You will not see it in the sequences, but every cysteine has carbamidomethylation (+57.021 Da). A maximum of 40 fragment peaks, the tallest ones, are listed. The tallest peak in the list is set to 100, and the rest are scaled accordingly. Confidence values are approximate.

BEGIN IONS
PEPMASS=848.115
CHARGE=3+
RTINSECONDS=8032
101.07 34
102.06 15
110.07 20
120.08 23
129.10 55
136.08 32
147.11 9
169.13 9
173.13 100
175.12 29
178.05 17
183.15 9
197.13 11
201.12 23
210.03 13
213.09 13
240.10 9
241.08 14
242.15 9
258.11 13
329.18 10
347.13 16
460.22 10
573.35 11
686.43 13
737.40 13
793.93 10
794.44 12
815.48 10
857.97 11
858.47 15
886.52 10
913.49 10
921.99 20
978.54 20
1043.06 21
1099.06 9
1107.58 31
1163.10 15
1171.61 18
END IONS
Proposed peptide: SIQEELQQLRQSSEAEIQAKAR, very strong
Formula: C105H180N34O39
Intensity explained: 66%
Source protein: Plectin (PLEC, Q15149)
Observed mass: 2541.323 Da
Order taken from the database: S1-I2, R10-E14, Q18-A21
Assignments:
ion	m/z
a(2)	173.13
Imm-Q	101.07
y(19)++	1107.58
y(1)	175.12
b(2)	201.12
y(18)++	1043.06
y(17)++	978.54
y(16)++	921.99
y(20)++	1171.61
y(20)-NH3++	1163.10
Imm-E	102.06
y(15)++ 13C	858.47
y(13)++	737.40
y(6)	686.43
int QE	258.11
y(14)++ 13C	794.44
y(15)++	857.97
y(5)	573.35
y(16)-NH3++	913.49
y(14)++	793.93
y(8)	886.52
y(7)	815.48
b(3)	329.18
int IQ	242.15
y(19)-NH3++	1099.06
int QE-H2O	240.10

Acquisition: The material is from Homo sapiens. Protein cleavage by trypsin. Fragmentation: HCD.